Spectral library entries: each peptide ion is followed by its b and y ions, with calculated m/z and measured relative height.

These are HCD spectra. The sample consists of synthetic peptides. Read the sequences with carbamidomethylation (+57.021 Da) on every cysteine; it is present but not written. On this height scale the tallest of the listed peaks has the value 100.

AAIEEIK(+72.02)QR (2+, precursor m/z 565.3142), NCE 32
143.081 18 b2
175.119 100 y1
256.166 22 b3
303.178 26 y2
308.692 3 y4^2
385.208 19 b4
503.294 56 y3
514.251 7 b5
616.378 55 y4
627.335 4 b6
745.420 61 y5
874.463 78 y6
955.509 2 b8
987.547 25 y7

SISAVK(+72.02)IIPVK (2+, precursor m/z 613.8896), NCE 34
147.113 45 y1
201.123 9 b2
288.155 50 b3
386.234 6 b7^2
456.318 100 y4
458.261 87 b5
769.518 47 y6
771.461 23 b7
939.624 6 y8
1026.656 58 y9

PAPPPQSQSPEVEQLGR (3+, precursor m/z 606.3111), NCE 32
169.097 28 b2
175.119 59 y1
232.140 37 y2
266.150 11 b3
301.666 2 y5^2
345.224 8 y3
351.201 3 y6^2
363.203 31 b4
460.255 25 b5
464.248 37 y8^2
507.764 10 y9^2
588.314 57 b6
602.326 38 y5
701.394 29 y6
776.392 8 y14^2
803.405 14 b8
824.918 7 y15^2
830.437 16 y7
890.437 13 b9
927.489 100 y8
1014.521 13 y9
1116.532 6 b11
1215.600 1 b12
1229.612 17 y11

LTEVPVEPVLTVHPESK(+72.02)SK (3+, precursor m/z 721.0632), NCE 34
147.113 10 y1
215.139 34 b2
234.145 8 y2
344.182 59 b3
434.261 5 y3
442.727 3 y7^2
443.250 11 b4
492.261 3 y8^2
521.293 13 y4
540.303 4 b5
542.785 5 y9^2
599.327 12 y10^2
639.371 2 b6
648.862 4 y11^2
650.336 6 y5
697.388 78 y12^2
747.388 94 y6
761.909 22 y13^2
811.443 11 y14^2
859.970 56 y15^2
884.447 51 y7
909.504 4 y16^2
983.516 27 y8
1084.563 47 y9
1197.647 32 y10
1296.716 9 y11
1393.769 100 y12
1522.811 16 y13
1621.880 3 y14
1718.932 2 y15

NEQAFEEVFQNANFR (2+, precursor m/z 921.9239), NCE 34
175.119 100 y1
244.093 40 b2
322.187 10 y2
372.151 65 b3
436.230 16 y3
443.188 33 b4
507.267 13 y4
621.310 34 y5
719.299 5 b6
749.369 37 y6
896.437 87 y7
995.506 58 y8
1124.548 61 y9
1253.591 80 y10
1400.659 73 y11
1471.696 54 y12
1599.755 8 y13

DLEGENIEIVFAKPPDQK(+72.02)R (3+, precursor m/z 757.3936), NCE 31
175.119 32 y1
229.118 81 b2
358.161 24 b3
375.235 5 y2
406.717 17 y6^2
470.764 5 y7^2
503.294 25 y3
506.283 1 y8^2
544.225 5 b5
579.817 5 y9^2
618.321 2 y4
629.351 8 y10^2
658.268 1 b6
685.893 12 y11^2
715.373 6 y5
750.414 21 y12^2
771.352 6 b7
806.956 2 y13^2
812.426 100 y6
863.978 16 y14^2
884.444 6 b16^2
900.395 2 b8
928.499 7 y15^2
940.521 6 y7
957.010 44 y16^2
1011.558 22 y8
1021.531 25 y17^2
1048.531 11 b18^2
1158.627 22 y9
1257.695 14 y10
1259.615 4 b11
1370.779 5 y11
1499.822 2 y12

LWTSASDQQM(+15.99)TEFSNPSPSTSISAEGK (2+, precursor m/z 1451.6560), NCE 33
204.134 32 y2
300.171 25 b2
491.246 56 y5
691.362 36 y7
976.495 100 y10
1160.579 91 y12

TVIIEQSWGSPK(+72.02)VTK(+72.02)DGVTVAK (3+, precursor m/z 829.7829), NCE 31
147.113 23 y1
201.123 100 b2
218.150 43 y2
314.207 62 b3
317.218 16 y3
418.266 32 y4
427.292 17 b4
445.253 5 y8^2
495.777 9 y9^2
517.334 2 y5
556.334 13 b5
574.356 32 y6
645.369 4 y11^2
684.393 7 b6
689.383 37 y7
693.896 76 y12^2
737.412 6 y13^2
749.401 1 b13^2
765.922 1 y14^2
771.425 9 b7
858.962 1 y15^2
889.499 28 y8
902.478 1 y16^2
957.496 6 b16^2
957.504 6 b8
966.507 1 y17^2
990.547 58 y9
1014.525 4 b9
1089.615 33 y10
1101.557 5 b10
1198.610 2 b11
1289.731 4 y11
1386.784 20 y12
1398.726 1 b12
1473.816 5 y13
1497.795 1 b13
1530.837 7 y14
1598.842 1 b14
1716.917 1 y15
1803.949 1 y16

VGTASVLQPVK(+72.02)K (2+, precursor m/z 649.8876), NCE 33
147.113 13 y1
157.097 7 b2
258.145 15 b3
329.182 9 b4
347.229 28 y2
416.214 5 b5
446.297 4 y3
515.282 2 b6
521.319 2 y9^2
543.350 100 y4
628.366 2 b7
671.409 12 y5
756.425 2 b8
784.493 46 y6
883.561 19 y7
970.593 42 y8
1041.630 14 y9
1142.678 4 y10
1199.699 8 y11

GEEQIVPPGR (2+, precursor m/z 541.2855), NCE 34
175.119 12 y1
187.071 19 b2
232.140 1 y2
316.114 8 b3
329.193 6 y3
426.246 100 y4
444.173 7 b4
525.314 48 y5
557.257 5 b5
638.398 26 y6
656.325 1 b6
753.378 1 b7
766.457 8 y7
895.500 3 y8

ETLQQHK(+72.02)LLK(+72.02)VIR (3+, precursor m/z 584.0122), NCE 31
144.605 1 y2^2
175.119 46 y1
194.139 2 y3^2
231.098 17 b2
288.203 34 y2
294.197 15 y4^2
350.739 10 y5^2
369.182 1 b6^2
387.271 67 y3
407.281 1 y6^2
469.241 2 b7^2
472.240 3 b4
525.783 1 b8^2
575.869 34 y8^2
587.388 100 y4
639.898 10 y9^2
682.383 1 b10^2
700.472 88 y5
703.928 14 y10^2
760.470 47 y11^2
788.459 1 b12^2
810.993 13 y12^2
813.556 38 y6
937.474 2 b7
1013.672 23 y7
1050.558 1 b8
1150.731 12 y8
1163.642 3 b9
1278.789 3 y9
1406.848 1 y10

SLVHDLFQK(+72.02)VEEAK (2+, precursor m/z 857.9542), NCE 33
147.113 60 y1
201.123 79 b2
218.150 64 y2
300.192 13 b3
347.193 23 y3
437.251 30 b4
470.748 4 b8^2
476.235 50 y4
552.278 60 b5
570.806 33 b9^2
575.304 35 y5
620.340 6 b10^2
665.362 38 b6
708.362 100 y11^2
757.896 22 y12^2
775.420 31 y6
812.430 31 b7
903.478 29 y7
940.489 65 b8
1050.547 55 y8
1140.605 46 b9
1163.631 46 y9
1239.673 19 b10
1278.658 88 y10
1368.716 13 b11
1415.717 44 y11
1497.758 13 b12
1514.785 8 y12
1568.796 5 b13

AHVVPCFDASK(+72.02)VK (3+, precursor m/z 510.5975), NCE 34
147.113 64 y1
209.103 38 b2
246.181 14 y2
252.650 4 b5^2
308.172 88 b3
360.200 3 y6^2
407.240 100 b4
446.297 13 y3
504.293 12 b5
533.329 35 y4
604.366 52 y5
719.393 62 y6
866.462 30 y7

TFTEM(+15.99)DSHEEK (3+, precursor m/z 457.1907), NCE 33
147.113 67 y1
203.103 100 y3^2
249.123 41 b2
276.155 24 y2
315.148 30 y5^2
405.198 19 y3
542.257 24 y4
561.224 22 y9^2
629.289 26 y5
744.316 27 y6
891.351 45 y7